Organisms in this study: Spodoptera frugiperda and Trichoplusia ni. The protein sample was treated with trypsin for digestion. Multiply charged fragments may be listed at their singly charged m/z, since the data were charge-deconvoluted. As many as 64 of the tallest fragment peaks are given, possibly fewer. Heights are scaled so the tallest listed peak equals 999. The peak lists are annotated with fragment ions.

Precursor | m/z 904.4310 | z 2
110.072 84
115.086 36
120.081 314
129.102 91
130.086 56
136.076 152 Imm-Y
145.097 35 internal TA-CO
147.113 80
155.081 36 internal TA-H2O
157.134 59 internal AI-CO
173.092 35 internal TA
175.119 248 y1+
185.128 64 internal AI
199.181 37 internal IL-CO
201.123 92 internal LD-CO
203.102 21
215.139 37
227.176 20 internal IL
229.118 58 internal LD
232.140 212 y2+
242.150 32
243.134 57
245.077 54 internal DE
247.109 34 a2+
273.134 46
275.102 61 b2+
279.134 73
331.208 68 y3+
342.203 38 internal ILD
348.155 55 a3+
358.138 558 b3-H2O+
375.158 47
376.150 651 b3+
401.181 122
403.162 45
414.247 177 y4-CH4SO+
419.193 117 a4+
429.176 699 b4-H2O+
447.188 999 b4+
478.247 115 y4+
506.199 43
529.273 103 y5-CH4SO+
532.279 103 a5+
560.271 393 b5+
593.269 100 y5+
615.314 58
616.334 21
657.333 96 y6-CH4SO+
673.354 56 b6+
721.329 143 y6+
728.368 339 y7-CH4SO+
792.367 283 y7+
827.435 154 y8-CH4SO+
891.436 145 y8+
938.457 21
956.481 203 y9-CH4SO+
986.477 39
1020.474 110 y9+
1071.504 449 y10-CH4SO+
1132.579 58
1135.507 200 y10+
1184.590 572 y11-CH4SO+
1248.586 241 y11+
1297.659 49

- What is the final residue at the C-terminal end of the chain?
  R, arginine.

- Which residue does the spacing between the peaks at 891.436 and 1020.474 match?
  Taking the difference yields 129.038, in agreement with glutamate (E), residue mass 129.043.

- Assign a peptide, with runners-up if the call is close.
  (-17.03)-QYTAILDEVAQDM(+15.99)VGR
Confidence: confident, 99%
Could also be: none close

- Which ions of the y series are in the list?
  y1, y2, y3, y4, y5, y6, y7, y8, y9, y10 and y11.

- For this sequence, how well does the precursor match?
  The calculated m/z equals 904.4302; accordingly, the error equals +0.9 ppm.

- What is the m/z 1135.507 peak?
  The peak at m/z 1135.507 is the ion y10+, which here means the last 10 residues (DEVAQDMVGR), charge 1+.